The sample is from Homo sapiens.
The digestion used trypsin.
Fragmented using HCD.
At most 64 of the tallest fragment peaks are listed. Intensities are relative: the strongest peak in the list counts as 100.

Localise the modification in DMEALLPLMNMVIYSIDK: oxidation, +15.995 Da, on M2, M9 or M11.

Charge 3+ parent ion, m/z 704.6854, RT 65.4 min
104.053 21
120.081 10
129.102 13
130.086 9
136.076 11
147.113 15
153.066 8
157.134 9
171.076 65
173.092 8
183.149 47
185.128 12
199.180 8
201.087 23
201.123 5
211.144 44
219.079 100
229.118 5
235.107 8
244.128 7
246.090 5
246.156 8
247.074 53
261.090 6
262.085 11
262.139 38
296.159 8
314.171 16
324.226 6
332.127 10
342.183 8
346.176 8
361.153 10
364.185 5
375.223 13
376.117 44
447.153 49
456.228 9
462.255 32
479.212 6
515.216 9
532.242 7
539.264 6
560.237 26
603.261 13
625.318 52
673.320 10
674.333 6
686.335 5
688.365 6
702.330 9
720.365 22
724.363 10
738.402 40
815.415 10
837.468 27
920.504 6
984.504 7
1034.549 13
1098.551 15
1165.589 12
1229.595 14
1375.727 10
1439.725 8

With the modification on M11 there is a fit to y8 at 984.504 and y9 at 1098.551; with it on M9 there is not. The modification must be on M11, not on M2, to fit b2 at 247.074, b3 at 376.117 and b4 at 447.153. The modification resides on M11; written in full, DMEALLPLMNM(+15.99)VIYSIDK.

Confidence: 99%
Ion assignments:
- a2, 219.08
- b2, 247.07
- y5, 625.32
- b4, 447.15
- LP-CO internal, 183.15
- b3, 376.12
- LP internal, 211.14
- y6, 738.40
- y2, 262.14
- y4, 462.26
- y7, 837.47
- b5, 560.24
- EA internal, 201.09
- y12²⁺, 720.37
- Imm-M, 104.05
- EAL internal, 314.17
- y1, 147.11
- y9, 1098.55
- y10, 1229.60
- y9-CH4SO, 1034.55
- y3, 375.22
- y1-H2O, 129.10
- PLMNM(+15.99) internal, 603.26
- y10-CH4SO, 1165.59
- AL internal, 185.13
- Imm-Y, 136.08
- NM(+15.99) internal, 262.09
- MEA internal, 332.13
- NM(+15.99)V internal, 361.15
- b6, 673.32
- y12-CH4SO, 1375.73
- PLMN internal, 456.23
- AL-CO internal, 157.13
- y1-NH3, 130.09
- PLMNM(+15.99)V internal, 702.33
- IYS-H2O internal, 346.18
- y12, 1439.73
- EAL-H2O internal, 296.16
- EA-CO internal, 173.09
- PLM internal, 342.18
- y8, 984.50
- a5, 532.24
- y2-H2O, 244.13
- y12-CH4SO²⁺, 688.37
- ME internal, 261.09
- YSID internal, 479.21
- y8-CH4SO, 920.50
- LLP internal, 324.23
- MN internal, 246.09
- ID internal, 229.12
- IYS internal, 364.19
- SI internal, 201.12